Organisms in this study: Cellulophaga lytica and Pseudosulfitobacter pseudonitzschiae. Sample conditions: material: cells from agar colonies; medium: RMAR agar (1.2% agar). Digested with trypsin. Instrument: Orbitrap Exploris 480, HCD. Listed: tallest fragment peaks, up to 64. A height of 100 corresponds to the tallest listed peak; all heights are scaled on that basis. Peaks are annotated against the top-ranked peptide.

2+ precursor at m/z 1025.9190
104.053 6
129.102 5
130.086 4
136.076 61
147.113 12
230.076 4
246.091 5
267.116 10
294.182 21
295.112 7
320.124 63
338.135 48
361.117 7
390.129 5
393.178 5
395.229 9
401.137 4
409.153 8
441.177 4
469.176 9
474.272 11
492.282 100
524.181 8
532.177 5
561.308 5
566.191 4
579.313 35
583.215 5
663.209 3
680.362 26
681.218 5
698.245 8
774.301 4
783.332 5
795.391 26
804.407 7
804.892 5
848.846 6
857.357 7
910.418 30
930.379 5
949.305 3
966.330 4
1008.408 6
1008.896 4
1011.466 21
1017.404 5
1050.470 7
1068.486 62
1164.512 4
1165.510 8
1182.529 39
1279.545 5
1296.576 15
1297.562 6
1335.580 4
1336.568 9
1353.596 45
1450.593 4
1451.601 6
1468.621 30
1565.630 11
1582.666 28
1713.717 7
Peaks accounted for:
y1: 147.113
y2: 294.182
y3: 395.229
y4: 492.282
y5: 579.313
y6: 680.362
y7: 795.391
y8: 910.418
y9: 1011.466
y10: 1068.486
y11: 1182.529
y12: 1296.576
y13: 1353.596
y14: 1468.621
y15: 1582.666
y16: 1713.717
y16(2+): 857.357
b3: 338.135
b4: 469.176
b5: 583.215
b6: 698.245
y1-H2O: 129.102
y1-NH3: 130.086
y4-H2O: 474.272
y5-H2O: 561.308
y10-H2O: 1050.470
y11-H2O: 1164.512
y11-NH3: 1165.510
y12-NH3: 1279.545
y13-H2O: 1335.580
y13-NH3: 1336.568
y14-NH3: 1451.601
y15-NH3: 1565.630
y16-NH3(2+): 848.846
y17-NH3(2+): 930.379
b3-H2O: 320.124
b5-NH3: 566.191
b6-NH3: 681.218
b9-NH3: 966.330
prec-NH3(2+): 1017.404
internal ND: 230.076
internal MN: 246.091
internal YM-CO: 267.116
internal YM: 295.112
internal MND: 361.117
internal YMN: 409.153
internal YMND: 524.181
M immonium: 104.053
Y immonium: 136.076
Rank 1: SSYMNDGNNGTDDTSPTFK
Confidence: confident
Mods: none | Precursor error: +0.6 ppm | Backbone bonds with an ion: 16 of 18 | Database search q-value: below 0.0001 | Protein's organism: Cellulophaga lytica | Precursor neutral mass: 2049.823 Da | Residues the ladder does not order: S1-Y3